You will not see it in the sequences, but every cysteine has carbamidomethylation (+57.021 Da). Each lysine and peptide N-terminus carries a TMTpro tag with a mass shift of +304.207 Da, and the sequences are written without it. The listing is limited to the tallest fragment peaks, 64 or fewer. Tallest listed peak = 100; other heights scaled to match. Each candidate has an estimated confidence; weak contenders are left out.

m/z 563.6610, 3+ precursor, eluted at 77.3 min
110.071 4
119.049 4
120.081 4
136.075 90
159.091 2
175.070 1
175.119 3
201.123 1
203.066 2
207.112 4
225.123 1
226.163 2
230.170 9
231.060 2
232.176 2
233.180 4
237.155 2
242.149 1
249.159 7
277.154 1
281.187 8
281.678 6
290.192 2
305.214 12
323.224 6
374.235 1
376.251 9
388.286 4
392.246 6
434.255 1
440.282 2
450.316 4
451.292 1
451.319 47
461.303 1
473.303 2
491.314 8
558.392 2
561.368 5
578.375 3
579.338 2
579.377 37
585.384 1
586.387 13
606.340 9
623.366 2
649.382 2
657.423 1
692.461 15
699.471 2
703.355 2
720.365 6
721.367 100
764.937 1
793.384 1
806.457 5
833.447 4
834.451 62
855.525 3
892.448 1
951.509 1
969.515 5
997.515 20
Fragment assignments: 136.08 [immonium Y], 203.07 [int. N[Deamidated]D-CO], 226.16 [y1²⁺], 231.06 [int. N[Deamidated]D], 242.15 [int. IQ], 249.16 [int. LY-CO], 277.15 [int. LY], 281.68 [y2-NH3²⁺], 290.19 [y2²⁺], 305.21 [cleaved tag], 392.25 [b1], 451.32 [y1], 473.30 [b2-H2O], 491.31 [b2], 561.37 [y2-H2O], 579.38 [y2], 606.34 [b3], 692.46 [y3], 703.36 [b4-H2O], 721.37 [b4], 806.46 [a5], 834.45 [b5], 855.53 [y4], 969.52 [a6], 997.52 [b6]
First choice: SVN[Deamidated]DLYIQK (near certain)
Chemical formula: C64[13C]14H127N13[15N]4O23 | Intensity explained: 79% | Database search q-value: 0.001 | Protein match: Heparin cofactor 2 (SERPIND1, P05546) | Precursor neutral mass: 1687.961 Da

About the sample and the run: Species: Homo sapiens. The digesting enzyme was trypsin. Instrument: Orbitrap Exploris 480; fragmentation: HCD.